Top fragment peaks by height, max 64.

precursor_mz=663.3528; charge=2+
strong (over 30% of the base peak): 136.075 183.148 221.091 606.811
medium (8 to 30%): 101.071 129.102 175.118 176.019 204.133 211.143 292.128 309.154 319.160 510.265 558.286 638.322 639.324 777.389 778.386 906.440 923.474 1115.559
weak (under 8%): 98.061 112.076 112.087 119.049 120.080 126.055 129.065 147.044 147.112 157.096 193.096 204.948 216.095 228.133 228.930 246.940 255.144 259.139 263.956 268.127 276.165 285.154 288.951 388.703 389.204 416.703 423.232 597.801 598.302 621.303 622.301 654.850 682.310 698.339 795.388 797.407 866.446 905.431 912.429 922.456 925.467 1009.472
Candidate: LPPSGQSQLVDGK - 99%
Molecular formula: C57H96N16O20 | Monoisotopic mass: 1324.6987 Da | Bonds covered: 6 of 12 | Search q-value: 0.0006 | Protein's organism: Nitrospira moscoviensis | Precursor neutral mass: 1324.691 Da | Residues whose order the peaks leave open: P3-Q8, L9-V10
Labelled peaks: 147.11 (y1+) | 204.13 (y2+) | 319.16 (y3+) | 1115.56 (y11+) | 558.29 (y11++) | 606.81 (y12++) | 211.14 (b2+) | 795.39 (b8+) | 129.10 (y1-H2O+) | 597.80 (y12-H2O++) | 598.30 (y12-NH3++) | 777.39 (b8-H2O+) | 183.15 (a2+) | 101.07 (immonium Q)

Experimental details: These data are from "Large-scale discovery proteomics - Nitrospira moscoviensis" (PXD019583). Sample from Nitrospira moscoviensis. The sample: run type: fraction series; strain: M-1; genome: NZ_CP011801.1; material: cells; medium: NOB mineral salts medium with nitrite; setting: membrane bioreactor, steady state; extract: soluble protein fraction, high pH reversed-phase fractionated; fraction: high pH fraction 3. Digestion of the proteins employed trypsin. The spectra were recorded on Q Exactive.